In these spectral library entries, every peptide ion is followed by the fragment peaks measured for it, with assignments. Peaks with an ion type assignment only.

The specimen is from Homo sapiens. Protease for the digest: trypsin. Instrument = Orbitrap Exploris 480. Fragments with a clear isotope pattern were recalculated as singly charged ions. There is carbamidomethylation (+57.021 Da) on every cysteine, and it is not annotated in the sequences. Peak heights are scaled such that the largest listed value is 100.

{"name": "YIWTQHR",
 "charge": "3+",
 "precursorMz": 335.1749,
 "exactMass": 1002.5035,
 "ions": [[727.36,9,"y5+"],[541.28,33,"y4+"],[524.26,2,"y4-NH3+"],[440.24,11,"y3+"],[423.21,6,"y3-NH3+"],[420.73,2,"y6++"],[364.19,12,"y5++"],[355.67,26,"y5-NH3++"],[312.18,7,"y2+"],[295.15,2,"y2-NH3+"],[271.15,3,"y4++"],[249.16,22,"a2+"],[175.12,16,"y1+"],[159.09,30,"immonium W"],[158.09,2,"y1-NH3+"],[136.08,100,"immonium Y"],[112.09,2,"immonium R-NH3"],[110.07,5,"immonium H"]]}
Probability: 99%

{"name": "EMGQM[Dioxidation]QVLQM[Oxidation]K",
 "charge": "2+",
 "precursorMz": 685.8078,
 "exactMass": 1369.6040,
 "ions": [[1110.53,44,"y9+"],[1046.53,26,"y9-CH4SO+"],[925.45,45,"y7+"],[861.45,22,"y7-CH4SO+"],[818.32,28,"b7-H2O+"],[762.42,24,"y6+"],[745.39,18,"y6-NH3+"],[719.25,20,"b6-H2O+"],[634.36,38,"y5+"],[591.19,56,"b5-H2O+"],[535.29,100,"y4+"],[471.29,32,"y4-CH4SO+"],[428.16,20,"b4-H2O+"],[422.21,51,"y3+"],[405.18,43,"y3-NH3+"],[404.20,46,"y3-H2O+"],[358.21,14,"y3-CH4SO+"],[349.12,14,"internal-GQM[Dioxidation]"],[317.13,28,"internal-MGQ"],[294.15,90,"y2+"],[292.10,19,"internal-QM[Dioxidation]"],[276.10,11,"internal-QM[Oxidation]"],[261.09,15,"b2+"],[243.08,30,"b2-H2O+"],[233.10,77,"a2+"],[230.15,20,"y2-CH4SO+"],[186.09,44,"internal-GQ"]]}
Probability: 90%